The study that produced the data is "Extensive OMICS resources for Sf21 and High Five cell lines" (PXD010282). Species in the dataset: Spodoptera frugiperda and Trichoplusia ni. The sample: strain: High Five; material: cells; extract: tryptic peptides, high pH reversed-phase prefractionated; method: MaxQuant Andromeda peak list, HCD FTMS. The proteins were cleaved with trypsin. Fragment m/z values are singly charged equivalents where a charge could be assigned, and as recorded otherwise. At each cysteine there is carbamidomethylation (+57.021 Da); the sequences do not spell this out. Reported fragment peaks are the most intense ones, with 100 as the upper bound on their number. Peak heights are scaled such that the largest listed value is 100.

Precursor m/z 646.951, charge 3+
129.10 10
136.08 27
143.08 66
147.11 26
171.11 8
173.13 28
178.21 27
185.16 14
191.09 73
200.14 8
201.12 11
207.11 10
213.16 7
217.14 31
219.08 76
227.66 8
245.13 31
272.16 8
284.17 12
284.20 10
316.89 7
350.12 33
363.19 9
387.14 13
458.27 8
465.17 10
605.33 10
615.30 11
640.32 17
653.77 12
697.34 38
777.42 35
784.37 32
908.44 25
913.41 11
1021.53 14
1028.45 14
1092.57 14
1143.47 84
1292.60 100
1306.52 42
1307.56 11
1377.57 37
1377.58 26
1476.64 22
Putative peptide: SMMLVAYDDESGPCVHK [firm]
Chemical formula: C81H127N21O28S3
Bonds covered: 13 of 16
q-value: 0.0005
Source protein: Proteasome subunit alpha type (LOC113498313, A0A7E5W0F4)
Neutral mass: 1937.831 Da
Termini: one end was not made by the enzyme
Ions assigned: 147.11 y1 | 284.17 y2 | 640.32 y5 | 697.34 y6 | 784.37 y7 | 913.41 y8 | 1028.45 y9 | 1143.47 y10 | 1306.52 y11 | 653.77 y11^2+ | 1377.58 y12 | 1476.64 y13 | 219.08 b2 | 350.12 b3 | 129.10 y1-18 | 615.30 b6-18 | 191.09 a2 | 171.11 internal VA | 185.16 internal LV-28 | 213.16 internal LV | 217.14 internal ML-28 | 245.13 internal ML | 136.08 immonium Y